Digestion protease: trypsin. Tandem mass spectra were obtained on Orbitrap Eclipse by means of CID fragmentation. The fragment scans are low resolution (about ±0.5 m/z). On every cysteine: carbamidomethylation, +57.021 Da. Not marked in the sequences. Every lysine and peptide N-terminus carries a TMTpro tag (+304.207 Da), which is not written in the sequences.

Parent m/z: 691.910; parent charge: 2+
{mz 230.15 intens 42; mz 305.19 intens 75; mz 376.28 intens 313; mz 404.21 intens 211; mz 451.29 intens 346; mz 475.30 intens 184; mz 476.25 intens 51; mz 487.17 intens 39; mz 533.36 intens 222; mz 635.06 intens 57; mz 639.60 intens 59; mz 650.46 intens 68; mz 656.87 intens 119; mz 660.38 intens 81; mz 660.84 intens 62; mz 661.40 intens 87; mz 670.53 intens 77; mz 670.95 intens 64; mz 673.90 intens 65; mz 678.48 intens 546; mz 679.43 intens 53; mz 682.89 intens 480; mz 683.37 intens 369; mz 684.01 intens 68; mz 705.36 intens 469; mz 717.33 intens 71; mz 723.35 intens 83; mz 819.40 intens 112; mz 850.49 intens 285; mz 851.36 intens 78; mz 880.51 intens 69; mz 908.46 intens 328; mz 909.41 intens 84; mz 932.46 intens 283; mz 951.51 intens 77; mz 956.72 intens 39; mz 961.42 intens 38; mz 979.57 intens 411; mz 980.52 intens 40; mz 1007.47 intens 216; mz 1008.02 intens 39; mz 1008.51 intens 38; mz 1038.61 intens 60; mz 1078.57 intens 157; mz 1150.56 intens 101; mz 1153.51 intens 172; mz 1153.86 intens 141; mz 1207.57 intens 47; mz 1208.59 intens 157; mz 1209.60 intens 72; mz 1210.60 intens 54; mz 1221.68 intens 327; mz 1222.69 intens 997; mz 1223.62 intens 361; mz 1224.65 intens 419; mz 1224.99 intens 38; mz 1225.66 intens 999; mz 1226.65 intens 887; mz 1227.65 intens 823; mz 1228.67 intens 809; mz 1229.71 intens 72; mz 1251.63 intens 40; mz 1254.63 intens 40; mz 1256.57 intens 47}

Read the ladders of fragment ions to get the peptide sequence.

Precursor at m/z 691.910 and 2+, hence neutral mass 1381.805 Da.

y series, read from the C-terminus, beginning at water plus a proton (19.018):
y1 451.29: +432.27 = K(+304.21)
y3 678.48: +227.19 = a gap that fits A + R, or L/I + N, or Q + V (order open)
y5 850.49: +172.01 = a gap that fits A + T, or D + G (order open)
y6 979.57: +129.08 = E
Delta mass, final y ion to intact peptide (MH+): 403.24 = V with the terminal +304.21

b series from the N-terminal end, starting value H+ (1.007):
b1 404.21: +403.20 = V with the terminal +304.21
b2 533.36: +129.15 = E
b4 705.36: +172.00 = a gap that fits A + T, or D + G (order open)
b5 819.40: +114.04 = N
b6 932.46: +113.06 = L/I
From the last b ion to the whole peptide (MH+, less water): 432.34 = K(+304.21)

Together the steps give VE[172.00 Da]NLK, with each open stretch written as its mass. L is written for L/I.

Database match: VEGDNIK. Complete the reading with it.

GD weighs 172.048, for the gap of 172.00.
The peptide's calculated mass is 1381.806 Da.

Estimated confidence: 99%
Marked peaks: 451.29 y1; 678.48 y3; 850.49 y5; 979.57 y6; 404.21 b1; 533.36 b2; 705.36 b4; 819.40 b5; 932.46 b6; 660.38 y3-H2O; 661.40 y3-NH3; 961.42 y6-H2O; 376.28 a1; 682.89 prec-H2O++; 679.43 y3 isotope; 851.36 y5 isotope; 980.52 y6 isotope